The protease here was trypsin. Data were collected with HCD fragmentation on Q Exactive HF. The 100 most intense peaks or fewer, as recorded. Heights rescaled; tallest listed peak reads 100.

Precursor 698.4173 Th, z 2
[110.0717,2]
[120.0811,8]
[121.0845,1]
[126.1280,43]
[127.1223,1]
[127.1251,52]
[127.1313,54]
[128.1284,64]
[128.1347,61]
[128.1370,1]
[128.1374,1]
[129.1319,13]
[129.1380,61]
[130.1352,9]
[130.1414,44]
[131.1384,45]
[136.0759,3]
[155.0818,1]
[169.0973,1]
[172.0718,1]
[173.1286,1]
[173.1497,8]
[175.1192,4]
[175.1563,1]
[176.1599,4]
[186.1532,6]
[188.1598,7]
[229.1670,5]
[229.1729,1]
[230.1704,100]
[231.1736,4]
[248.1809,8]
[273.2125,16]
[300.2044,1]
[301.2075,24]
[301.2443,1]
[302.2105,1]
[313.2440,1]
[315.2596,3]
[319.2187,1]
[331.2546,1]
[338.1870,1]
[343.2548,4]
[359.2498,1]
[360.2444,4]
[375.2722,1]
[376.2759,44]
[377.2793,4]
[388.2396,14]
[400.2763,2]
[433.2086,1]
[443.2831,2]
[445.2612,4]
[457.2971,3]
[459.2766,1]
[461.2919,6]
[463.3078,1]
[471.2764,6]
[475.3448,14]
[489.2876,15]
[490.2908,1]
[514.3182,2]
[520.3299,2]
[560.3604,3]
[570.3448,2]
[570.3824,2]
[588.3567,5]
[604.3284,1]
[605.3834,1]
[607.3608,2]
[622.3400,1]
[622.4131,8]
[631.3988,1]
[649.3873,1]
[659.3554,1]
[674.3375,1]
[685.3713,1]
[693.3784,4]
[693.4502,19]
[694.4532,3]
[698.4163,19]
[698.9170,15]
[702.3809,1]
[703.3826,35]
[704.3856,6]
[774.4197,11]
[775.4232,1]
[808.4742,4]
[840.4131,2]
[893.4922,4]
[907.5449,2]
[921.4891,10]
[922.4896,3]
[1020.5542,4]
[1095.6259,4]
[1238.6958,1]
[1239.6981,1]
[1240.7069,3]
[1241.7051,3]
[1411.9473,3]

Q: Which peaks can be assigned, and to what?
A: y1 +K[+229.1629] = 376.28; y2 +V = 475.34; y3 +F = 622.41; y4 +A = 693.45; y5 +D = 808.47; y6 +V = 907.54; y8 +ST = 1095.63; b1 +[+229.1629]-A = 301.21; b2 +S = 388.24; b3 +T = 489.29; b4 +V = 588.36; b5 +D = 703.38; b6 +A = 774.42; b7 +F = 921.49; b8 +V = 1020.55; y1-NH3 = 359.25; y3-NH3 = 605.38; b3-H2O = 471.28; b4-H2O = 570.34; b5-H2O = 685.37; a1 = 273.21; a2 = 360.24; a3 = 461.29; a4 = 560.36; a7 = 893.49; precursor 2+ = 698.42; int VDAF = 433.21; imm(F) = 120.08; tag ion = 230.17; reporter = 126.13; reporter = 127.12; reporter = 127.13; reporter = 127.13; reporter = 128.13; reporter = 128.13; reporter = 128.14; reporter = 128.14; reporter = 129.13; reporter = 129.14; reporter = 130.14; reporter = 130.14; reporter = 131.14; imm(F) isotope = 121.08; tag ion isotope = 231.17; b1 isotope = 302.21; y1 isotope = 377.28; b3 isotope = 490.29; y4 isotope = 694.45; precursor 2+ isotope = 698.92; b5 isotope = 704.39; b6 isotope = 775.42; b7 isotope = 922.49

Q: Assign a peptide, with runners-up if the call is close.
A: [+229.1629]-ASTVDAFVK[+229.1629]
Est. probability: 99%
Another precursor seems to contribute: [+229.1629]-TGFSAM[+15.9949]VALPAEYHQAR, 3+, precursor 698.69. Ions: y1 = 175.12; b4 = 622.34; y5 = 674.34; b5 = 693.38; b6 = 840.41